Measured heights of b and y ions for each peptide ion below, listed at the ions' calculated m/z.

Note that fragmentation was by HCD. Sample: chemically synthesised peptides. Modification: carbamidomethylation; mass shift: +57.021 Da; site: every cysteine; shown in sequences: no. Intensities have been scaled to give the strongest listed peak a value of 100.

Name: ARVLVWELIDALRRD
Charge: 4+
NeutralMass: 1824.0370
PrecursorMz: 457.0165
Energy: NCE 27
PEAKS
(220.65 1) "b4^2",
(228.15 2) "b2",
(315.69 19) "y5^2",
(324.53 2) "y8^3",
(327.21 6) "b3",
(363.23 5) "b6^2",
(373.20 12) "y6^2",
(427.75 3) "b7^2",
(429.57 8) "y10^3",
(429.74 27) "y7^2",
(440.30 40) "b4",
(484.29 3) "b8^2",
(486.29 88) "y8^2",
(539.37 68) "b5",
(550.81 100) "y9^2",
(630.37 1) "y5",
(643.85 67) "y10^2",
(693.38 3) "y11^2",
(725.45 15) "b6",
(854.49 7) "b7",
(967.57 1) "b8"

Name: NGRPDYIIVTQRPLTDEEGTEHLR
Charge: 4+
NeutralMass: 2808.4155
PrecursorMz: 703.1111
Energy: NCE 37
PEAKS
(175.12 33) "y1",
(213.13 6) "y3^2",
(288.20 14) "y2",
(328.17 13) "b3",
(352.16 6) "b6^2",
(356.69 8) "y6^2",
(408.70 5) "b7^2",
(425.26 29) "y3",
(540.25 71) "b5",
(554.30 18) "y4",
(655.35 9) "y5",
(703.32 100) "b6",
(707.38 5) "b12^2",
(712.37 44) "y6",
(776.89 4) "y13^2",
(816.40 75) "b7",
(840.92 11) "y14^2",
(841.42 30) "y7",
(862.98 4) "b15^2",
(891.44 50) "y15^2",
(920.49 38) "b16^2",
(929.48 28) "b8",
(940.98 62) "y16^2",
(970.46 17) "y8",
(985.01 8) "b17^2",
(997.52 32) "y17^2",
(1049.53 5) "b18^2",
(1085.49 5) "y9",
(1186.53 4) "y10",
(1396.67 14) "y12"

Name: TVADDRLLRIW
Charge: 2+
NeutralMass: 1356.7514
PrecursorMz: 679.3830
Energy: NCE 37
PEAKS
(201.12 41) "b2",
(205.10 19) "y1",
(272.16 4) "b3",
(318.18 8) "y2",
(428.78 68) "y6^2",
(474.28 11) "y3",
(486.29 100) "y7^2",
(520.80 43) "b9^2",
(543.81 5) "y8^2",
(577.34 6) "b10^2",
(579.32 7) "y9^2",
(587.37 12) "y4",
(628.86 4) "y10^2",
(658.32 8) "b6",
(700.45 21) "y5",
(771.40 6) "b7",
(884.48 9) "b8",
(1157.64 2) "y9"

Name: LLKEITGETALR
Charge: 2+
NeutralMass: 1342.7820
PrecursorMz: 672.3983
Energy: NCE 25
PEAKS
(175.12 4) "y1",
(227.18 7) "b2",
(355.27 7) "b3",
(359.24 1) "y3",
(460.29 4) "y4",
(484.31 25) "b4",
(559.31 100) "y10^2",
(589.33 3) "y5",
(597.40 19) "b5",
(615.86 17) "y11^2",
(646.35 23) "y6",
(698.44 10) "b6",
(747.40 50) "y7",
(755.47 1) "b7",
(860.48 37) "y8",
(884.51 1) "b8",
(989.53 54) "y9",
(1117.62 16) "y10"

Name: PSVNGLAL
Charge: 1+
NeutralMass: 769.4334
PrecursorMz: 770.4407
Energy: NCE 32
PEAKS
(185.09 62) "b2",
(284.16 51) "b3",
(398.20 100) "b4",
(455.22 45) "b5",
(568.31 75) "b6",
(639.35 50) "b7"

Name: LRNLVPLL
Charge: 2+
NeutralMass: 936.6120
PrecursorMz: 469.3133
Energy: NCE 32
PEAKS
(132.10 12) "y1",
(245.19 8) "y2",
(249.16 3) "b4^2",
(270.19 2) "b2",
(298.70 4) "b5^2",
(342.24 25) "y3",
(347.22 5) "b6^2",
(384.24 6) "b3",
(497.32 30) "b4",
(596.39 100) "b5",
(693.44 1) "b6",
(806.52 19) "b7"

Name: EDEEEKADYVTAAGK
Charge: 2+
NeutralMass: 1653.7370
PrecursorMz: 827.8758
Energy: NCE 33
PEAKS
(147.11 31) "y1",
(204.13 100) "y2",
(245.08 29) "b2",
(275.17 81) "y3",
(346.21 48) "y4",
(374.12 27) "b3",
(447.26 67) "y5",
(503.16 21) "b4",
(512.28 11) "y10^2",
(546.32 18) "y6",
(555.22 4) "b9^2",
(576.80 10) "y11^2",
(604.75 4) "b10^2",
(632.20 13) "b5",
(641.32 12) "y12^2",
(655.28 8) "b11^2",
(690.79 2) "b12^2",
(705.84 44) "y13^2",
(709.39 26) "y7",
(760.30 7) "b6",
(763.35 19) "y14^2",
(824.41 34) "y8",
(831.34 18) "b7",
(895.45 79) "y9",
(946.36 20) "b8",
(1023.55 46) "y10",
(1109.43 14) "b9",
(1152.59 24) "y11",
(1208.50 13) "b10",
(1281.63 8) "y12",
(1309.54 5) "b11",
(1380.58 5) "b12",
(1410.67 3) "y13",
(1451.62 5) "b13",
(1508.64 3) "b14"

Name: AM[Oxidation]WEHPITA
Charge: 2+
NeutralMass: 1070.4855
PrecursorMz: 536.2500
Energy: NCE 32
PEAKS
(191.10 80) "y2",
(219.08 55) "b2",
(336.13 4) "b5^2",
(384.66 4) "b6^2",
(401.24 44) "y4",
(405.16 8) "b3",
(427.21 30) "y7^2",
(441.20 5) "b7^2",
(491.73 6) "b8^2",
(500.73 7) "y8^2",
(534.20 6) "b4",
(538.30 26) "y5",
(667.34 11) "y6",
(671.26 38) "b5",
(768.31 10) "b6",
(853.42 100) "y7",
(881.40 30) "b7",
(982.45 4) "b8",
(1000.46 3) "y8"

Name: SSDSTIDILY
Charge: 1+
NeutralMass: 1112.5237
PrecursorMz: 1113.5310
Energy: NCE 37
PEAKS
(175.07 34) "b2",
(182.08 3) "y1",
(290.10 100) "b3",
(295.17 7) "y2",
(377.13 29) "b4",
(478.18 18) "b5",
(591.26 7) "b6",
(706.29 14) "b7"

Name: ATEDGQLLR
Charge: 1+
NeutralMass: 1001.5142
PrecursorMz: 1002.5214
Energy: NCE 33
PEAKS
(175.12 25) "y1",
(288.20 3) "y2",
(417.16 3) "b4",
(474.18 3) "b5",
(586.37 100) "y5",
(602.24 5) "b6",
(701.39 15) "y6",
(715.33 4) "b7"

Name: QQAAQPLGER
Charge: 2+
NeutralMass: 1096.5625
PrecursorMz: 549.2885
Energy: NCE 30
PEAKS
(175.12 6) "y1",
(257.12 8) "b2",
(286.16 3) "y5^2",
(328.16 3) "b3",
(361.18 10) "y3",
(399.20 5) "b4",
(474.27 2) "y4",
(527.26 2) "b5",
(571.32 100) "y5",
(699.38 21) "y6",
(770.42 19) "y7",
(841.45 43) "y8",
(969.51 3) "y9"

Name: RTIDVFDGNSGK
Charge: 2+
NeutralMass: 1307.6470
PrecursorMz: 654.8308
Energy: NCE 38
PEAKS
(147.11 28) "y1",
(204.13 48) "y2",
(258.16 3) "b2",
(291.17 46) "y3",
(371.24 8) "b3",
(405.21 6) "y4",
(462.23 21) "y5",
(486.27 100) "b4",
(577.26 8) "y6",
(585.34 49) "b5",
(724.33 5) "y7",
(732.40 26) "b6",
(823.39 5) "y8",
(847.43 72) "b7",
(904.45 35) "b8",
(938.42 2) "y9",
(1018.50 24) "b9",
(1105.53 6) "b10",
(1162.55 7) "b11"

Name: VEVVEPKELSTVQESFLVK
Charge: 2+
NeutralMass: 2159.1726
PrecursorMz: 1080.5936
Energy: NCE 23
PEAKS
(229.12 7) "b2",
(246.18 8) "y2",
(328.19 31) "b3",
(359.27 7) "y3",
(427.26 23) "b4",
(556.30 57) "b5",
(593.37 21) "y5",
(784.41 6) "b14^2",
(802.95 100) "y14^2",
(867.47 31) "y15^2",
(910.49 8) "b8",
(917.00 23) "y16^2",
(958.01 37) "b17^2",
(966.54 66) "y17^2",
(1007.54 34) "b18^2",
(1023.57 12) "b9",
(1137.61 12) "y10",
(1250.70 12) "y11",
(1604.89 58) "y14"